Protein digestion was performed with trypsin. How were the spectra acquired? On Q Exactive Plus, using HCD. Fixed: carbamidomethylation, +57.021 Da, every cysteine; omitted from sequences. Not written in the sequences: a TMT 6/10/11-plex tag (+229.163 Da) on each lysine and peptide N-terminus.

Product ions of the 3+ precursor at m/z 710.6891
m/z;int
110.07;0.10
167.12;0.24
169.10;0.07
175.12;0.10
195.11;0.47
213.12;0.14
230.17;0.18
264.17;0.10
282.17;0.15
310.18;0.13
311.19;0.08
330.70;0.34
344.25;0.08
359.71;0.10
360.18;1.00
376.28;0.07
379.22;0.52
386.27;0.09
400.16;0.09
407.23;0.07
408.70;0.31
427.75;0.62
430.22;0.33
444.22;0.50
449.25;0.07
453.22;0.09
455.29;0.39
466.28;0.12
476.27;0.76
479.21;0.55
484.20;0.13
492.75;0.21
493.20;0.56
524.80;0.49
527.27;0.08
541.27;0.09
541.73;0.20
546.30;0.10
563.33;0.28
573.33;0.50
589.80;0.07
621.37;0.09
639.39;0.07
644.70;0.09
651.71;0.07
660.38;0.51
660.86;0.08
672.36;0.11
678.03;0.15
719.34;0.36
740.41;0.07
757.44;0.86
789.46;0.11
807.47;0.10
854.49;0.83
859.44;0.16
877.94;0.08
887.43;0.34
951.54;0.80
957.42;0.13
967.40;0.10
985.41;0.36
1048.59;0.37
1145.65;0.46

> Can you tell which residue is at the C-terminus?
Arginine (R)

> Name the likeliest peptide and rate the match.
* RS[Phospho]PS[Phospho]PAPPPPPPPPPPR (prob. 99%)

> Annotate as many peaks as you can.
- int. PP-CO, 167.12
- int. PA, 169.10
- y1, 175.12
- int. PP, 195.11
- whole tag, 230.17
- y5++, 282.17
- y6++, 330.70
- b4-H3PO4++, 360.18
- y7++, 379.22
- b1, 386.27
- b4-H2O++, 400.16
- b5-H3PO4++, 408.70
- y8++, 427.75
- b6-H3PO4++, 444.22
- y4-NH3, 449.25
- b2-H3PO4, 455.29
- y4, 466.28
- y9++, 476.27
- b6-H2O++, 484.20
- b7-H3PO4++, 492.75
- b6++, 493.20
- y10++, 524.80
- b8-H3PO4++, 541.27
- y5-NH3, 546.30
- y5, 563.33
- y11++, 573.33
- b9-H3PO4++, 589.80
- y6, 660.38
- precursor-H3PO4+++, 678.03
- b4-H3PO4, 719.34
- y7-NH3, 740.41
- y7, 757.44
- y8, 854.49
- b6-H3PO4, 887.43
- y9, 951.54
- a6, 957.42
- b6-H2O, 967.40
- b6, 985.41
- y10, 1048.59
- y11, 1145.65